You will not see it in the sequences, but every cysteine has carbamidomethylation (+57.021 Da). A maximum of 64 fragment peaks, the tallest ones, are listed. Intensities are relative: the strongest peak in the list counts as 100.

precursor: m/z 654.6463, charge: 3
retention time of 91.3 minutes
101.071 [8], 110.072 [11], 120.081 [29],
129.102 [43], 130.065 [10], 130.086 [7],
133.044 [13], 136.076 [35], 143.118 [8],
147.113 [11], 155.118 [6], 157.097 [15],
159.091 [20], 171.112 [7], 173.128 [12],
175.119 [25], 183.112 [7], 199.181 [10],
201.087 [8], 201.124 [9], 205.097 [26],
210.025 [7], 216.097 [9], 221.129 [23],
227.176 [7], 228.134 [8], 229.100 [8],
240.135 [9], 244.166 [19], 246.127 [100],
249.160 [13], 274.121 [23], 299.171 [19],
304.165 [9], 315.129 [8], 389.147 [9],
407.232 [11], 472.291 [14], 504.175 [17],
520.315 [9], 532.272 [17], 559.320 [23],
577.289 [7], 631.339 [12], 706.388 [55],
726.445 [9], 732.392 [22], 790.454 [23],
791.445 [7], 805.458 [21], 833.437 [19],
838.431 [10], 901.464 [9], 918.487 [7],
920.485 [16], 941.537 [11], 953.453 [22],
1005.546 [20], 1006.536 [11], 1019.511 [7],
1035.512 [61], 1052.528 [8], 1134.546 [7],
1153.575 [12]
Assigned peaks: 175.119 [y1], 304.165 [y2], 532.272 [y4], 631.339 [y5], 732.392 [y6], 833.437 [y7], 1019.511 [y8], 1134.546 [y9], 201.087 [b2], 315.129 [b3], 101.071 [Q immonium], 159.091 [W immonium]
Candidate peptides:
  AENSAGVAQDWTTVEVER (prob. 90%)
Formula: C82H128N24O32
Calculated mass: 1960.9126 Da
Error: +2.3 ppm
Intensity explained: 15%
Protein match: Basement membrane-specific heparan sulfate proteoglycan core protein (DPMN_129146, A0A9D4H579)
Order not shown by the fragments: A1-E2, S4-Q9, E15-V16

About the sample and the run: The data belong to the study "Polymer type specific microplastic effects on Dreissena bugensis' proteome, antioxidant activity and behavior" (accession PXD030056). Species: Dreissena rostriformis bugensis. Sample details: material: digestive gland. Proteins were digested with trypsin. Recorded on Q Exactive HF-X.